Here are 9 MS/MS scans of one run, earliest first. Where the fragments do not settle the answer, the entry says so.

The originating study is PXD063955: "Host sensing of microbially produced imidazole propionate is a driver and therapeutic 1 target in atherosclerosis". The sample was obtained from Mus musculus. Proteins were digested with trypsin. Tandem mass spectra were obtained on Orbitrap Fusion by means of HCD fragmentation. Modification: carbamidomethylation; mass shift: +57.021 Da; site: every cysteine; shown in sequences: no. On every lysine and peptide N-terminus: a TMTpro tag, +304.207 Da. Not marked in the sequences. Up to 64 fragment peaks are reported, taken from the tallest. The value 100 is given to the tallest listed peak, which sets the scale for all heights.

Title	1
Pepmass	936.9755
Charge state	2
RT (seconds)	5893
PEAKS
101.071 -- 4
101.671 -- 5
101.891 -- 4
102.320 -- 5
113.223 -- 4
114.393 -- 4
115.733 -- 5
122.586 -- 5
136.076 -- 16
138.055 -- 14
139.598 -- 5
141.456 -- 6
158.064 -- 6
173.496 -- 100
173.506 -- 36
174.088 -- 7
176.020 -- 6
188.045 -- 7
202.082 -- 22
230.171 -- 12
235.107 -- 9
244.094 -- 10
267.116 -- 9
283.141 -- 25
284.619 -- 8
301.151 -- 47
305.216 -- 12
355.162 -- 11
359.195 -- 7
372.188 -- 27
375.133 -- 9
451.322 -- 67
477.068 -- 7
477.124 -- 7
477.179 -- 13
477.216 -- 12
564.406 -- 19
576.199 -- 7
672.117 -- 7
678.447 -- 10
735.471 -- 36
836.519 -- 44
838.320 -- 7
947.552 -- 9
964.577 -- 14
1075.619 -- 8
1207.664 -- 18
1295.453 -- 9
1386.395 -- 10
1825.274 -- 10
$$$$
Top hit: no peptide assigned

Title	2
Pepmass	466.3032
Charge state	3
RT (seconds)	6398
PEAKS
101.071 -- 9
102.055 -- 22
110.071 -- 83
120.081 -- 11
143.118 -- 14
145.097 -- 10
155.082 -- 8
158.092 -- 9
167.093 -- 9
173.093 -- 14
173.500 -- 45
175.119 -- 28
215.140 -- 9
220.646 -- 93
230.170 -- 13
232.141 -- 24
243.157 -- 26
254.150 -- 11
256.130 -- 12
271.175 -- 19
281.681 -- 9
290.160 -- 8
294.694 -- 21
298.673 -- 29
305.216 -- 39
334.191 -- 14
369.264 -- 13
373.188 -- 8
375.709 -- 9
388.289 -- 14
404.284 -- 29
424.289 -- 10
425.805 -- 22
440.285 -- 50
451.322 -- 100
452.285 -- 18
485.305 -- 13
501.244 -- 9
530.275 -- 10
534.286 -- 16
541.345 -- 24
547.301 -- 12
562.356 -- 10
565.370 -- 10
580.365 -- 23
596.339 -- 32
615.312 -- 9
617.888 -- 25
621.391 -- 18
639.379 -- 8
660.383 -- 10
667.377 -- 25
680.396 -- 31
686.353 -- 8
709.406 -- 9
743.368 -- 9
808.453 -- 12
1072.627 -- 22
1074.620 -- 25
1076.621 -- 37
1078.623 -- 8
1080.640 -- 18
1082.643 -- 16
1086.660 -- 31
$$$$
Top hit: KIAAMVR (60%); or something else (40%)
Assigned peaks: 175.119 [y1+], 547.301 [y5+], 660.383 [y6+], 369.264 [b1++], 425.805 [b2++], 562.356 [b5++], 158.092 [y1-NH3+], 530.275 [y5-NH3+], 305.216 [cleaved tag]

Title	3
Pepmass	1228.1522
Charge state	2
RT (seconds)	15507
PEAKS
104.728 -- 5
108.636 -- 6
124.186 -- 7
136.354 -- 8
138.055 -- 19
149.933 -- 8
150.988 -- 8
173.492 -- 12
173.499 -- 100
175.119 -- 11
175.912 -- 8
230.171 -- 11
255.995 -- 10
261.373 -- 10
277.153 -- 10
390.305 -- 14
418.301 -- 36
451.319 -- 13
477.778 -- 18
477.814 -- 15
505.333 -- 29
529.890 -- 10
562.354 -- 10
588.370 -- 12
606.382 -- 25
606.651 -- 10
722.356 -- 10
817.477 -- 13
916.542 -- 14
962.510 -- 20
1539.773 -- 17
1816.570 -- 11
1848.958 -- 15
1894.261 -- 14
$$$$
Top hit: unassigned

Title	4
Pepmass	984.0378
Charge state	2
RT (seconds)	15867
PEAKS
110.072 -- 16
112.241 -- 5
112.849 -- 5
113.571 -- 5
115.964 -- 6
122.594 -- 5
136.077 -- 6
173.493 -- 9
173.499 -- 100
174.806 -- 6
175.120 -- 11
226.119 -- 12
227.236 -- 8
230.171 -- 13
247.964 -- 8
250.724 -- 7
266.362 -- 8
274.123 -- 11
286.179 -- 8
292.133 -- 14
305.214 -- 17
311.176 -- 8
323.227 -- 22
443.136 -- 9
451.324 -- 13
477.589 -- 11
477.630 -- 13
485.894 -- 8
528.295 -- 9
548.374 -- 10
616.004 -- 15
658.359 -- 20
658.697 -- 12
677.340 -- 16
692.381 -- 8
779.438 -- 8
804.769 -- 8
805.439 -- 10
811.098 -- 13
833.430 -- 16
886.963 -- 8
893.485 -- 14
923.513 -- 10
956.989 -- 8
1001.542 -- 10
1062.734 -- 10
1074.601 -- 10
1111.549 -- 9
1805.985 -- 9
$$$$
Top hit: no peptide assigned

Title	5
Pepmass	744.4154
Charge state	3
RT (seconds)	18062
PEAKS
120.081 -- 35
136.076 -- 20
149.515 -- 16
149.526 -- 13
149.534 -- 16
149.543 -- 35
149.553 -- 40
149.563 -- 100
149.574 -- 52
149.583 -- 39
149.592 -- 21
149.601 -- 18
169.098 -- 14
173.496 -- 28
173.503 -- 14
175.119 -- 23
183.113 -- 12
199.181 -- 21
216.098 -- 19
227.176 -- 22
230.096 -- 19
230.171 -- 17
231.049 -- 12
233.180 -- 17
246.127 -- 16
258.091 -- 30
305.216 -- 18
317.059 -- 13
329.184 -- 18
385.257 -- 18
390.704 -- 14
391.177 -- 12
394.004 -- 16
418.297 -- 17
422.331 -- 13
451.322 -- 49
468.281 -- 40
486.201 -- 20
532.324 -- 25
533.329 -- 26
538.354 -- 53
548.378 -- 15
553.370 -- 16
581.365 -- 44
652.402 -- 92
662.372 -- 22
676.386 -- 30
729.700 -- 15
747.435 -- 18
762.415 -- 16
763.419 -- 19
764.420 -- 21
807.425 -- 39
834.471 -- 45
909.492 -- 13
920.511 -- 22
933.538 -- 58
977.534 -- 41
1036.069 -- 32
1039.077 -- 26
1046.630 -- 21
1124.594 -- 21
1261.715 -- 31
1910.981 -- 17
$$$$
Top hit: ELEMIGFIENNVSK (85%); or something else (15%)
Explained intensity: 18%
Cleavages seen: 7 of 13
Assigned peaks: 451.322 [y1+], 538.354 [y2+], 676.386 [b3+], 807.425 [b4+], 920.511 [b5+], 977.534 [b6+], 1124.594 [b7+], 120.081 [imm F], 305.216 [cleaved tag]
Likely co-fragmented peptide: YIAPCLDSELTEFPLR [z=3] - 175.119 [y1+], 385.257 [y3+], 532.324 [y4+], 581.365 [b2+], 652.402 [b3+], 762.415 [y6+]

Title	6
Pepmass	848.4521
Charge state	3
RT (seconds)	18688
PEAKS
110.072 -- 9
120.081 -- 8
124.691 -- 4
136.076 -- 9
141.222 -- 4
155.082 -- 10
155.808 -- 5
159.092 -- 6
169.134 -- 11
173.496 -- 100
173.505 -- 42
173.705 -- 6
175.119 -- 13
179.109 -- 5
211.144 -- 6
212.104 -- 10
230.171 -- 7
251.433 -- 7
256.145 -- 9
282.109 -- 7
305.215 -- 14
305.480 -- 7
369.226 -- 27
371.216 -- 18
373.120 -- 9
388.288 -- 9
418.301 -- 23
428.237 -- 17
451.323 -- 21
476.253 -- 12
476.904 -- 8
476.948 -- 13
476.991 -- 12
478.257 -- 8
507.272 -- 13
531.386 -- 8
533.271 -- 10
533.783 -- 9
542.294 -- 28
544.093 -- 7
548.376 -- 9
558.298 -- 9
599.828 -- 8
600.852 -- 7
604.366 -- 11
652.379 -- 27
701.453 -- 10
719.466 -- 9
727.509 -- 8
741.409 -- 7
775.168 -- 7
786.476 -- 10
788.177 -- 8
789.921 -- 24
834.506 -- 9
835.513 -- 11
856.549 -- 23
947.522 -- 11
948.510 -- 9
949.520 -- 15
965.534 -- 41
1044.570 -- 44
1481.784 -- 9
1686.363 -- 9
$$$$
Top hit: LSLTMDPPGPWPVTLTPSSSR (90%)
Explained intensity: 24%
Cleavages seen: 8 of 20
Assigned peaks: 175.119 [y1+], 533.271 [y5+], 947.522 [y9+], 1044.570 [y10+], 1481.784 [y14+], 789.921 [y15++], 418.301 [b1+], 719.466 [b4+], 965.534 [b6+], 701.453 [b4-H2O+], 159.092 [imm W], 305.215 [cleaved tag]

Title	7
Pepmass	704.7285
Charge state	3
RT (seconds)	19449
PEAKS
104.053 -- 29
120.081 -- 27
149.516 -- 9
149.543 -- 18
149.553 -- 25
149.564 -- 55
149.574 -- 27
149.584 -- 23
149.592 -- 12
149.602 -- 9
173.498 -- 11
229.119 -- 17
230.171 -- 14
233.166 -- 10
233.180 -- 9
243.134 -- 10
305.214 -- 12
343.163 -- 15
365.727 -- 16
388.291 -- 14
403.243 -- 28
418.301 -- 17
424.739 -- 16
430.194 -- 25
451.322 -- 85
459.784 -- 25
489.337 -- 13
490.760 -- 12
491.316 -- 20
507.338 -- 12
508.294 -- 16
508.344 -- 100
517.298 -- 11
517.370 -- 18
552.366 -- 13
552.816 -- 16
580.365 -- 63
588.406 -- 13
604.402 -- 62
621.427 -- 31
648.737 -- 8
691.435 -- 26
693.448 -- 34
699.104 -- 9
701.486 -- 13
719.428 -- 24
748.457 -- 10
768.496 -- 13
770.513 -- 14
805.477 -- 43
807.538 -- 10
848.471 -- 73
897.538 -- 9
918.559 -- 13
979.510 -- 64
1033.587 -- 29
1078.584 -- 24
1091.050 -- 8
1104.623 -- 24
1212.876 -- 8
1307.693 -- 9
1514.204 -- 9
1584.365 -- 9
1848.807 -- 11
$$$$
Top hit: none found
Part of the spectrum fits: SVISGGLDALEFIGK [z=3] - 451.322 [y1+], 491.316 [b2+], 508.344 [y2+], 604.402 [b3+], 621.427 [y3+], 691.435 [b4+], 748.457 [b5+], 768.496 [y4+], 805.477 [b6+], 897.538 [y5+], 918.559 [b7+], 1033.587 [b8+], 1104.623 [b9+]

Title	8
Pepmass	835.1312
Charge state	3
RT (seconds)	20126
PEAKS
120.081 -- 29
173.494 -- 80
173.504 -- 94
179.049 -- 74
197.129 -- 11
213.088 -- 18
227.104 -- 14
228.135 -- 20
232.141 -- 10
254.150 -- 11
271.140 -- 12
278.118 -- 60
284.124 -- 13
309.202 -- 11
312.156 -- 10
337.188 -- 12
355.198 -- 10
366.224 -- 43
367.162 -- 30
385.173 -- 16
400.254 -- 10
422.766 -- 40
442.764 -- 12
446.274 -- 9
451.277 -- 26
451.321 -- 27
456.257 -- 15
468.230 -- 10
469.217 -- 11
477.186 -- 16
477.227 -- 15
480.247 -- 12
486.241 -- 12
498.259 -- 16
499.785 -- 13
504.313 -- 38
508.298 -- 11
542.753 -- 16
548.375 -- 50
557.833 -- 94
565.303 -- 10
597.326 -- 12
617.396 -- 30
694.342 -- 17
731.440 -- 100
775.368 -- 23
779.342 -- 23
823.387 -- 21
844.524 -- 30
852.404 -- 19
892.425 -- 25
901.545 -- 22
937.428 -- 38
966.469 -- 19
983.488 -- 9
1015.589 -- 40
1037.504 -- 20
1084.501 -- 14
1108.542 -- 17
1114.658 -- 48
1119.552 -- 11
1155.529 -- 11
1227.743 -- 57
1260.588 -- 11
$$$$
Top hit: EDDDLLNLIDAPDVLPK (50%); or something else (50%)
Assigned peaks: 451.321 [y1+], 548.375 [y2+], 779.342 [b4+], 892.425 [b5+], 1119.552 [b7+]
Likely co-fragmented peptide: EMEENFALEAANYQDTIGR [z=3] - 232.141 [y2+], 446.274 [y4+], 565.303 [b2+], 694.342 [b3+], 823.387 [b4+], 937.428 [b5+], 966.469 [y8+], 1037.504 [y9+], 1084.501 [b6+], 1108.542 [y10+], 1155.529 [b7+]

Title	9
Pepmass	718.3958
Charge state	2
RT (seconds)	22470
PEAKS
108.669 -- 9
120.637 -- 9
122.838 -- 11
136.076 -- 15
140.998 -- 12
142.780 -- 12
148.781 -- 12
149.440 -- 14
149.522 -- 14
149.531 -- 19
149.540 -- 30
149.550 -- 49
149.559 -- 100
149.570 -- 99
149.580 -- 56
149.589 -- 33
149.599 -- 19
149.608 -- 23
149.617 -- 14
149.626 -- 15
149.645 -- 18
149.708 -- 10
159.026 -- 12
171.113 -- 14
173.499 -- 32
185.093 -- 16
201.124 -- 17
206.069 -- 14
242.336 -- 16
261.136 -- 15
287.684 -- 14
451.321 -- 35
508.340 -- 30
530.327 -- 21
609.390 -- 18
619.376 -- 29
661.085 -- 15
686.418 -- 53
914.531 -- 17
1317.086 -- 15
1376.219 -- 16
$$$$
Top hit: none found